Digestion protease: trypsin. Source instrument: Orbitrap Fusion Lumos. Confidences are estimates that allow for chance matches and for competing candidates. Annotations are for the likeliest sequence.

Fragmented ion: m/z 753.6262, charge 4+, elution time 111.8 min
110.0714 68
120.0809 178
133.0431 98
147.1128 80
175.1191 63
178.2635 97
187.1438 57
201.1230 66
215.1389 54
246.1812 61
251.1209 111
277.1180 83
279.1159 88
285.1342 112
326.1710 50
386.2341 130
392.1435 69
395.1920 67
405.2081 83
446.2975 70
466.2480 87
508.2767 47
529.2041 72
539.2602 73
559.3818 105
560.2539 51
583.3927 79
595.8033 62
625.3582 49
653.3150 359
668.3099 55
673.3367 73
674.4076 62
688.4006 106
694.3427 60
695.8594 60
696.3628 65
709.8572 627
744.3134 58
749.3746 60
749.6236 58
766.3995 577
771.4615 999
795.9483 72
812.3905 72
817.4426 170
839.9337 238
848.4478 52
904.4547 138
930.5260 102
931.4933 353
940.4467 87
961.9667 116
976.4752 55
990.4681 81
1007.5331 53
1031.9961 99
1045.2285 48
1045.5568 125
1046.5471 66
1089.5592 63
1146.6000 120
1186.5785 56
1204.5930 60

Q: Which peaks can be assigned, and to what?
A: y1 147.1128, y2 246.1812, y4 446.2975, y5 559.3818, y6 674.4076, y7 771.4615, y7 2+ 386.2341, y8 931.4933, y8 2+ 466.2480, y10 1089.5592, y11 1204.5930, b2 285.1342, b4 529.2041, b7 812.3905, b8 940.4467, b9 2+ 539.2602, b10 2+ 595.8033, b11 2+ 653.3150, b12 2+ 709.8572, b13 2+ 766.3995, b14 2+ 839.9337, b15 2+ 904.4547, b16 2+ 961.9667, b18 3+ 694.3427, y4-NH3 2+ 215.1389, y11-H2O 1186.5785, b18-H2O 2+ 1031.9961, prec-NH3 4+ 749.3746, int(LS) 201.1230, int(FE) 277.1180, int(PDL) 326.1710, int(FED) 392.1435, int(PDLSIV) 625.3582, Imm-H 110.0714, Imm-F 120.0809, Imm-C(cam) 133.0431, prec-NH3 4+ iso1 749.6236

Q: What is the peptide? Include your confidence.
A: HFEDIGIQHLDLIFEDGTC(cam)PDLSIVK (prob. 0.99)

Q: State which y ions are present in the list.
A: y1, y2, y4, y5, y6, y7, y8, y10 and y11.

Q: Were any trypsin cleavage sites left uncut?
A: No.

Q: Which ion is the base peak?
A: That peak, m/z 771.4615, is y7: the last 7 residues (PDLSIVK), charge 1+.